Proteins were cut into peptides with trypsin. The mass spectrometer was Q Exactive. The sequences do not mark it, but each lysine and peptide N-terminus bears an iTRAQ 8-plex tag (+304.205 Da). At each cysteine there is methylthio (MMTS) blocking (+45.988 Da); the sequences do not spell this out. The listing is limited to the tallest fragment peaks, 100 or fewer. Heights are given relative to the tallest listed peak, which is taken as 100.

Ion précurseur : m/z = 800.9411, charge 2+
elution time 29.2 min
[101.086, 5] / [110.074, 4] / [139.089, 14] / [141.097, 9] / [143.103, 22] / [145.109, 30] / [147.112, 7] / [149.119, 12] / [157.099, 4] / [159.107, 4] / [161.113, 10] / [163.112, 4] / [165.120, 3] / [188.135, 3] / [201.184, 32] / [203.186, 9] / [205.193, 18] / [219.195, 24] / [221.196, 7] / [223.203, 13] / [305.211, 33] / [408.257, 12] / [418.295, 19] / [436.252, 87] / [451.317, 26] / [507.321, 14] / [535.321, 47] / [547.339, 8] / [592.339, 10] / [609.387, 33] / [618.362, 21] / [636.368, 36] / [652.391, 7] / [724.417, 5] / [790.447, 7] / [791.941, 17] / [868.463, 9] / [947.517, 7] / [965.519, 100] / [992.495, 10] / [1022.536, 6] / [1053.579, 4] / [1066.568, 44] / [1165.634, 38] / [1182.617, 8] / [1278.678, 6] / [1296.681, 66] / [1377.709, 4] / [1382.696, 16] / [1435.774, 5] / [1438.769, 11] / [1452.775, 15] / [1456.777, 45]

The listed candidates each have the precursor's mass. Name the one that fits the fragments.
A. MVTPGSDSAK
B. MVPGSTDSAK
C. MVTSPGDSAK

Select A (MVTPGSDSAK). The number of matched b and y ions is 12 for A, 8 for B and 10 for C.

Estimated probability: 0.99
Assigned peaks: 965.519 (y7) | 436.252 (b1) | 535.321 (b2) | 1066.568 (y8) | 1165.634 (y9) | 636.368 (b3) | 609.387 (y3) | 305.211 (intact tag) | 451.317 (y1) | 618.362 (b3-H2O) | 791.941 (prec-H2O^2+) | 507.321 (a2) | 408.257 (a1) | 992.495 (b7) | 868.463 (y6) | 790.447 (b5) | 724.417 (y4)